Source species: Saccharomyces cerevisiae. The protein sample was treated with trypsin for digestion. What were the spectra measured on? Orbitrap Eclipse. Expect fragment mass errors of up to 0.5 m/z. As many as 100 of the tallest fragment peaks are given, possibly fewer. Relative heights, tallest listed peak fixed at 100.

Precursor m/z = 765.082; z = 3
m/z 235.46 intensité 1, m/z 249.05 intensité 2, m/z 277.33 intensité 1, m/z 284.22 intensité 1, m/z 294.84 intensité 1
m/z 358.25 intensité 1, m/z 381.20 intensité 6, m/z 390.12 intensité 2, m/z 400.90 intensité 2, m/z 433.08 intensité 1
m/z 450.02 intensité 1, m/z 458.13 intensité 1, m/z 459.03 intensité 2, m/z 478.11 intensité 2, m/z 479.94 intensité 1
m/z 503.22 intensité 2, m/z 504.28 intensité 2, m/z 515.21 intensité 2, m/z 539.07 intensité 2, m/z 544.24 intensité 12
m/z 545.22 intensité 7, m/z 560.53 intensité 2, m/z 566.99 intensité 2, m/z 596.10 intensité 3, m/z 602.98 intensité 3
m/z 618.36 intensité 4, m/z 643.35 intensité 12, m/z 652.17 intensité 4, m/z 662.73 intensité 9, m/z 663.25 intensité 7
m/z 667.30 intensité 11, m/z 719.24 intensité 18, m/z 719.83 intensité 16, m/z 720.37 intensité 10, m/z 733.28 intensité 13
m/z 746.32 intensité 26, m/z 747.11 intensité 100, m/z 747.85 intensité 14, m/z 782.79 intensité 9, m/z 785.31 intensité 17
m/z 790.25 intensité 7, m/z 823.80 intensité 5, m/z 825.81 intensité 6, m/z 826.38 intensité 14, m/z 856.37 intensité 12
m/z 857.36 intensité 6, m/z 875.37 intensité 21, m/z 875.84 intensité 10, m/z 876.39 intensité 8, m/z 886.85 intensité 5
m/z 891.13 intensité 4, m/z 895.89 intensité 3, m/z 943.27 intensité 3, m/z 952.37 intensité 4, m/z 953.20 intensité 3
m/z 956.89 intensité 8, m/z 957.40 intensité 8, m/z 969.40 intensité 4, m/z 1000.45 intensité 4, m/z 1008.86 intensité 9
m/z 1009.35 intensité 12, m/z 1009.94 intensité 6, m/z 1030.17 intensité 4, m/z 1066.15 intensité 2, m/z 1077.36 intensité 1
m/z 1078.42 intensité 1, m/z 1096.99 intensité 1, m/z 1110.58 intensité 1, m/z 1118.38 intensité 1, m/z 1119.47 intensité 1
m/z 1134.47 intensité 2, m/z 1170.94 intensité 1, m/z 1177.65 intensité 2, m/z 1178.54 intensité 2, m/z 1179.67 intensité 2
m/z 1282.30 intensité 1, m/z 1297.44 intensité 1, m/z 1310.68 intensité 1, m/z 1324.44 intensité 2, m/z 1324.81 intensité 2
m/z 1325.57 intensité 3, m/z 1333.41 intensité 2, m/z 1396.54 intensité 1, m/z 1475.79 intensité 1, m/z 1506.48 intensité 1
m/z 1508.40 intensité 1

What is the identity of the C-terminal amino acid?
K (lysine).

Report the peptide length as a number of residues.
20 residues long.

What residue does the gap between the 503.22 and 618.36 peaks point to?
The separation is 115.14, consistent with aspartate (D) at residue mass 115.03.

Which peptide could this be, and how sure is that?
YILLDAPLMFFIAAAVYSFK
Match probability: 99%

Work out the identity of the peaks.
381.20 y3 +SFK
544.24 y4 +Y
643.35 y5 +V
785.31 y7 +AA
856.37 y8 +A
969.40 y9 +I
895.89 y16++
1009.35 y18++ +LL
503.22 b4
618.36 b5 +D
1177.65 b10
662.73 b11++ +F
719.24 b12++ +I
826.38 b15++ +AAA
875.37 b16++ +V
956.89 b17++ +Y
249.05 a2
857.36 y8 isotope
1178.54 b10 isotope

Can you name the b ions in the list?
b4, b5, b10, b11, b12, b15, b16 and b17.

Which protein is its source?
Dolichyl-phosphate-mannose--protein mannosyltransferase 1 (PMT1, P33775), residues 185 to 204.

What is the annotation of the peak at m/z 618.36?
You are looking at b5 at m/z 618.36, which corresponds to the first 5 residues (YILLD), charge 1+.

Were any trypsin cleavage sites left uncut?
No missed sites.